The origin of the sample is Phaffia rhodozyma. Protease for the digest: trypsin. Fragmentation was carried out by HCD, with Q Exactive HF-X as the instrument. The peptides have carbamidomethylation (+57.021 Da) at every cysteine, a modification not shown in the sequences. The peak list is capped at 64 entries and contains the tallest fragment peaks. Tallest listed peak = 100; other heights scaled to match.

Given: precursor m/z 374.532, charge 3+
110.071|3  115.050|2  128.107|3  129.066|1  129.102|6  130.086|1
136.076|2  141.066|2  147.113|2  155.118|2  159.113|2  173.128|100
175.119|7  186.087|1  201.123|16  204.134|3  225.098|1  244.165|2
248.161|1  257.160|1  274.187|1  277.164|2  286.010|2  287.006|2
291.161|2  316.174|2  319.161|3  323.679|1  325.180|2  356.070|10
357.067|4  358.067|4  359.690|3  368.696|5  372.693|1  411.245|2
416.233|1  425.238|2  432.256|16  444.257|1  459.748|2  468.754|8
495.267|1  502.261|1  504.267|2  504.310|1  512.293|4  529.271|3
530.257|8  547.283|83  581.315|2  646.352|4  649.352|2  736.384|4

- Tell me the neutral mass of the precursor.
  1120.574 Da, which is the difference m/z − 1.00728 multiplied by 3.

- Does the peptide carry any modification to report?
  The answer is no.

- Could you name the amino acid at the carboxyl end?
  Arginine (R)

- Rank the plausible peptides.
  GGASLSHTHVR [99%]

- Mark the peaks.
  110.071 [H immonium], 115.050 [b2], 175.119 [y1], 186.087 [b3], 257.160 [y2-NH3], 274.187 [y2], 316.174 [y5-H2O 2+], 325.180 [y5 2+], 359.690 [y6-H2O 2+], 368.696 [y6 2+], 411.245 [y3], 416.233 [y7-H2O 2+], 425.238 [y7 2+], 459.748 [y8-H2O 2+], 468.754 [y8 2+], 495.267 [y4-NH3], 504.267 [y9 2+], 512.293 [y4], 649.352 [y5], 736.384 [y6]